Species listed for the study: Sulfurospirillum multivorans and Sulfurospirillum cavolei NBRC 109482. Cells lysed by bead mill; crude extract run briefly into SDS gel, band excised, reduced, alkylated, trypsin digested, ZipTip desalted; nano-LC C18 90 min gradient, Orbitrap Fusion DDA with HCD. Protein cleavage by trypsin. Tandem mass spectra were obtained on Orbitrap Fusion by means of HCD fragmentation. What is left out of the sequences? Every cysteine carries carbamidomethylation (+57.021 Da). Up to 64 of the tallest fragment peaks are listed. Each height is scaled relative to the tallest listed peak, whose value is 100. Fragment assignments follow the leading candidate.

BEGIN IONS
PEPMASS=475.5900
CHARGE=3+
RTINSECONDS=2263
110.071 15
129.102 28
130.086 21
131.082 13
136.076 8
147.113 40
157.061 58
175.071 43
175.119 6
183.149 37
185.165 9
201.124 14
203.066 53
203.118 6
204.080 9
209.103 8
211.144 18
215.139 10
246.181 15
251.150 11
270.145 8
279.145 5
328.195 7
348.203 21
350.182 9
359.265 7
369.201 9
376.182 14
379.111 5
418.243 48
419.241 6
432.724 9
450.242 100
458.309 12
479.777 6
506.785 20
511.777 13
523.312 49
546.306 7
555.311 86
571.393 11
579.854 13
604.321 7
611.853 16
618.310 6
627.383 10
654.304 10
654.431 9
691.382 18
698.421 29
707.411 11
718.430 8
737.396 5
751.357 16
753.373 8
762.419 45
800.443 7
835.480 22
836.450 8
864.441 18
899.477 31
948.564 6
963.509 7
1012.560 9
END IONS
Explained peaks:
* 147.113 = y1+
* 246.181 = y2+
* 359.265 = y3+
* 691.382 = y6+
* 762.419 = y7+
* 899.477 = y8+
* 450.242 = y8++
* 1012.560 = y9+
* 506.785 = y9++
* 555.311 = y10++
* 611.853 = y11++
* 203.066 = b2+
* 129.102 = y1-H2O+
* 130.086 = y1-NH3+
* 627.383 = y6-CH4SO+
* 698.421 = y7-CH4SO+
* 835.480 = y8-CH4SO+
* 418.243 = y8-CH4SO++
* 948.564 = y9-CH4SO+
* 523.312 = y10-CH4SO++
* 579.854 = y11-CH4SO++
* 175.071 = a2+
* 183.149 = int IP-CO
* 209.103 = int HA
* 211.144 = int IP
* 251.150 = int LH
* 348.203 = int PLH
* 419.241 = int PLHA
* 604.321 = int PLHANA
* 110.071 = Imm-H
Leading candidate: SDIPLHANAM[Oxidation]LVK - very strong
Mods: oxidation on M10; Elemental formula: C62H105N17O19S; Matched intensity: 70%; Backbone bonds with an ion: 9 of 12; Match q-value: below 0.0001; Organism: Sulfurospirillum multivorans; Observed mass: 1423.748 Da